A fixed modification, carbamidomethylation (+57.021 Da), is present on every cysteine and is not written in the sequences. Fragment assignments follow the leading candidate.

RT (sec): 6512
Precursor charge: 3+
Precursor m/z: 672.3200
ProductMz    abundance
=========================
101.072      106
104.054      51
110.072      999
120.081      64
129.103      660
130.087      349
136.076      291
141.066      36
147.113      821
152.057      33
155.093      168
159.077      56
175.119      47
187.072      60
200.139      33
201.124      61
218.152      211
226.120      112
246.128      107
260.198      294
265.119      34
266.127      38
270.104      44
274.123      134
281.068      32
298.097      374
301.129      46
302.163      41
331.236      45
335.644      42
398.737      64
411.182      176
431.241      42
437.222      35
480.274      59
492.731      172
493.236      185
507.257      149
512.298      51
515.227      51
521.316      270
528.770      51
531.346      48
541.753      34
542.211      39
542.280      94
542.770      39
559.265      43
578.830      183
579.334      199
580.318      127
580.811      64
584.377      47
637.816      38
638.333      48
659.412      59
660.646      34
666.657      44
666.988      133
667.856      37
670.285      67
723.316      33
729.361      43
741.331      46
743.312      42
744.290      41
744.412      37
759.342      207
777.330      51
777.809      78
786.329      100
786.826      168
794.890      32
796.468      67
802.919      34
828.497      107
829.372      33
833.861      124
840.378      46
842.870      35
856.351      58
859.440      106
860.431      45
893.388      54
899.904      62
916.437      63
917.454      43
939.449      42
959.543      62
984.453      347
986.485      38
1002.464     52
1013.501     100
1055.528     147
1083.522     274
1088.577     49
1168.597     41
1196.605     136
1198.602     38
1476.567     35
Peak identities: 101.072 immonium Q, 104.054 immonium M, 110.072 immonium H, 129.103 y1-H2O, 130.087 y1-NH3, 136.076 immonium Y, 147.113 y1, 159.077 internal AN[+0.9840]-CO, 187.072 internal AN[+0.9840], 200.139 y2-H2O, 201.124 y2-NH3, 218.152 y2, 246.128 internal CI-CO, 266.127 internal HQ, 270.104 a2, 274.123 internal CI, 298.097 b2, 301.129 internal YH, 331.236 y3, 335.644 b5++, 398.737 y7++, 411.182 b3, 480.274 y8++, 531.346 y5, 542.211 b4, 580.318 y10++, 637.816 y11++, 659.412 y6, 666.657 parent-NH3+++, 670.285 b5, 723.316 b6-H2O, 741.331 b6, 777.330 b13-H2O++, 777.809 b13-NH3++, 786.329 b13++, 786.826 b13++ iso1, 796.468 y7, 833.861 b14-H2O++, 842.870 b14++, 856.351 b7, 859.440 y15++, 939.449 y16++, 959.543 y8, 1088.577 y9
Shortlist: {"HCIMQAN[+0.9840]AEYHQSILAK": 0.99}
Modified residues: deamidation on N7; Formula: C86H135N25O27S2; Calculated monoisotopic mass: 2013.9401 Da; Precursor error: -0.9 ppm; Matched intensity: 56%; Backbone bonds with an ion: 16 of 16; Organism: Homo sapiens; Order not shown by the fragments: none

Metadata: In terms of species, the sample is from Homo sapiens. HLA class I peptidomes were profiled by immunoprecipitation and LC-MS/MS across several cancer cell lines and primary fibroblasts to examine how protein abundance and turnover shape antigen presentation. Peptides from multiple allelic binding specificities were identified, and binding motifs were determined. Sample details: material: cells; extract: HLA class I bound peptides (immunoprecipitation); fraction: SCX fraction 3. Ion dissociation was performed by HCD.